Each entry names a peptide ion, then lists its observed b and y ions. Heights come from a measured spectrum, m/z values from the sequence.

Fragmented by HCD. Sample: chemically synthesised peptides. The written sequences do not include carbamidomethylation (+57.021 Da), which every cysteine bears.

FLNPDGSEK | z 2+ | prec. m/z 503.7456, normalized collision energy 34
147.113 22.2 (y1+), 261.160 39.4 (b2+), 276.155 4.0 (y2+), 316.648 13.5 (y6++), 363.187 3.7 (y3+), 375.203 3.5 (b3+), 420.209 41.8 (y4+), 535.236 16.0 (y5+),
632.289 100.0 (y6+), 746.332 85.0 (y7+), 859.416 19.3 (y8+)

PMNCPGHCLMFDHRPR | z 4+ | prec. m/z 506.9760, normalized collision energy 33
175.119 15.9 (y1+), 229.101 6.4 (b2+), 272.172 11.8 (y2+), 283.169 100.0 (y4++), 343.143 4.9 (b3+), 397.657 3.8 (b7++), 414.217 1.3 (y6++), 456.885 2.6 (y10+++),
477.673 5.3 (b8++), 479.737 3.9 (y7++), 503.174 4.3 (b4+), 508.243 10.3 (y12+++), 534.215 2.1 (b9++), 536.279 4.4 (y8++), 561.587 3.3 (y13+++), 565.332 20.6 (y4+),
616.295 13.8 (y9++), 643.281 2.8 (y15+++), 680.359 19.1 (y5+), 684.824 4.7 (y10++), 713.335 6.0 (y11++), 761.861 29.3 (y12++), 794.307 1.7 (b7+), 841.877 3.8 (y13++),
898.898 1.9 (y14++)

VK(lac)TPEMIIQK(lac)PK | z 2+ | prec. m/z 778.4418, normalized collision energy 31
147.113 9.8 (y1+), 244.166 27.6 (y2+), 300.192 100.0 (b2+), 401.239 51.8 (b3+), 444.282 13.4 (y3+), 572.340 12.4 (y4+), 578.326 13.6 (y9++), 628.850 1.2 (y10++),
685.424 17.0 (y5+), 758.375 2.2 (b6+), 798.508 8.6 (y6+), 929.549 17.7 (y7+), 1058.591 8.7 (y8+), 1155.644 57.3 (y9+), 1256.692 25.5 (y10+)

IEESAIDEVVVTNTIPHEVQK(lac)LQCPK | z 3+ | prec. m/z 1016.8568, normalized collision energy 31
147.113 21.0 (y1+), 243.134 100.0 (b2+), 244.166 18.6 (y2+), 266.631 0.5 (y4++), 372.177 41.2 (b3+), 459.209 17.9 (b4+), 530.246 43.0 (b5+), 643.330 11.7 (b6+),
758.357 5.2 (b7+), 825.438 3.4 (y13++), 882.460 8.7 (y14++), 887.399 2.1 (b8+), 932.983 7.1 (y15++), 986.468 13.2 (b9+), 1038.528 4.8 (b19++), 1085.536 4.5 (b10+),
1102.558 8.0 (b20++), 1146.107 0.6 (y19++), 1184.604 0.6 (b11+), 1201.625 0.8 (y9+), 1202.616 0.6 (b21++), 1285.652 5.6 (b12+), 1295.681 8.3 (y22++), 1339.197 1.9 (y23++),
1403.202 1.2 (b24++), 1403.718 2.0 (y24++), 1500.743 3.4 (b14+), 1548.820 1.8 (y12+)

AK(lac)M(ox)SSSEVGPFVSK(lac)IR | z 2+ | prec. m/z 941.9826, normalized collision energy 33
175.119 57.1 (y1+), 272.160 45.2 (b2+), 288.203 51.6 (y2+), 419.196 9.8 (b3+), 506.228 6.4 (b4+), 575.351 29.2 (y4+), 674.420 5.2 (y5+), 918.541 35.6 (y7+),
975.562 100.0 (y8+), 1062.477 4.7 (b10+), 1074.631 52.4 (y9+), 1203.673 27.7 (y10+), 1290.705 33.6 (y11+), 1377.737 19.6 (y12+), 1464.769 36.3 (y13+), 1595.762 10.8 (b14+),
1611.805 12.5 (y14+)

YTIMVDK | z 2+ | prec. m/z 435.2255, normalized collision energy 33
147.113 100.0 (y1+), 262.140 73.0 (y2+), 265.118 6.8 (b2+), 361.208 46.2 (y3+), 378.202 6.6 (b3+), 492.249 45.5 (y4+), 605.333 42.1 (y5+), 706.380 24.9 (y6+)

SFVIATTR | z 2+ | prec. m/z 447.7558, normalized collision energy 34
175.119 26.5 (y1+), 235.108 86.4 (b2+), 276.167 6.5 (y2+), 334.176 11.6 (b3+), 377.214 12.3 (y3+), 447.260 14.3 (b4+), 448.251 71.1 (y4+), 561.336 100.0 (y5+),
660.404 81.6 (y6+)

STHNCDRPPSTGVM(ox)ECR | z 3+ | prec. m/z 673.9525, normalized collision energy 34
175.119 56.1 (y1+), 189.087 38.5 (b2+), 232.600 37.0 (y3++), 326.146 100.0 (b3+), 440.189 41.7 (b4+), 847.856 75.5 (y14++)

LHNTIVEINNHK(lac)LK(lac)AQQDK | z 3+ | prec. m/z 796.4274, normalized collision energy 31
147.113 46.4 (y1+), 251.150 100.0 (b2+), 262.140 7.1 (y2+), 365.193 16.6 (b3+), 390.198 7.5 (y3+), 395.209 1.1 (y6++), 404.222 8.5 (b7++), 466.241 6.8 (b4+),
579.325 6.0 (b5+), 589.294 6.3 (y5+), 620.338 1.6 (y9++), 643.336 1.3 (b11++), 734.381 22.8 (y11++), 743.394 5.4 (b12++), 789.410 11.0 (y6+), 807.436 1.6 (b7+),
899.994 11.2 (b14++), 902.494 19.3 (y7+), 904.979 4.2 (y14++), 935.513 5.9 (b15++), 1012.045 17.3 (y16++), 1034.563 3.9 (b9+), 1069.066 7.1 (y17++), 1102.610 4.0 (y8+),
1239.669 3.5 (y9+), 1467.755 8.4 (y11+), 1709.882 1.8 (y13+), 1808.950 1.4 (y14+)

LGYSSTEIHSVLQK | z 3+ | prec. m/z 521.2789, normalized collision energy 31
138.089 3.2 (y2++), 147.113 100.0 (y1+), 171.113 51.5 (b2+), 244.166 30.7 (y4++), 275.171 5.8 (y2+), 334.176 3.1 (b3+), 356.211 12.6 (y6++), 388.255 24.1 (y3+),
412.753 3.4 (y7++), 487.324 8.4 (y4+), 508.240 0.9 (b5+), 527.798 12.4 (y9++), 538.256 2.4 (b10++), 571.314 11.3 (y10++), 574.356 14.4 (y5+), 614.830 42.9 (y11++),
644.333 6.3 (b12++), 696.362 25.5 (y12++), 711.415 20.1 (y6+), 724.873 19.6 (y13++), 824.499 10.0 (y7+), 851.415 0.9 (b8+), 953.541 10.0 (y8+), 1141.621 7.9 (y10+),
1174.574 5.8 (b11+), 1228.653 7.6 (y11+)